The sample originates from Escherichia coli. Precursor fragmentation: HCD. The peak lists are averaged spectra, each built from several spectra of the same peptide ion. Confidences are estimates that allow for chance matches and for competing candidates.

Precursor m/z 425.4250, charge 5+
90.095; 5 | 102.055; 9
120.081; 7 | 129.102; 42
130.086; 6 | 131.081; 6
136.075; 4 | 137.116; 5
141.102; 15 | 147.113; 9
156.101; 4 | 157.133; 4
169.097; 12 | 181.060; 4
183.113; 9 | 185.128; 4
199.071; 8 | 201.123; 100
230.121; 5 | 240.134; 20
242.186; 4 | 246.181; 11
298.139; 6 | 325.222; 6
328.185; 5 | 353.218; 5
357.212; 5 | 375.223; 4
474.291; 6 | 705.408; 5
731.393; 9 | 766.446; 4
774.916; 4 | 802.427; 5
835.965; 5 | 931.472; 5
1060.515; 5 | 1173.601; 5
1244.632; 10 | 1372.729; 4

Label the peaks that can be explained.
immonium E 102.055
y1-18 129.102
y1-17 130.086
y1 147.113
y2 246.181
int. VEV 328.185
y3-18 357.212
y3 375.223
y4 474.291
y7 731.393
y8 802.427
y9 931.472
y10 1060.515
y11 1173.601
y12 1244.632
y13 1372.729

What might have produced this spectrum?
1) DDAEALK(+8.01)KALEEAGAEVEVK | near certain

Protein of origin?
Large ribosomal subunit protein bL12 (rplL, P0A7K2), residues 102 to 121.

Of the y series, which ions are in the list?
y1, y2, y3, y4, y7, y8, y9, y10, y11, y12 and y13.

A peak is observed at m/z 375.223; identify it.
You are looking at y3 at m/z 375.223, which corresponds to the last 3 residues (EVK), charge 1+.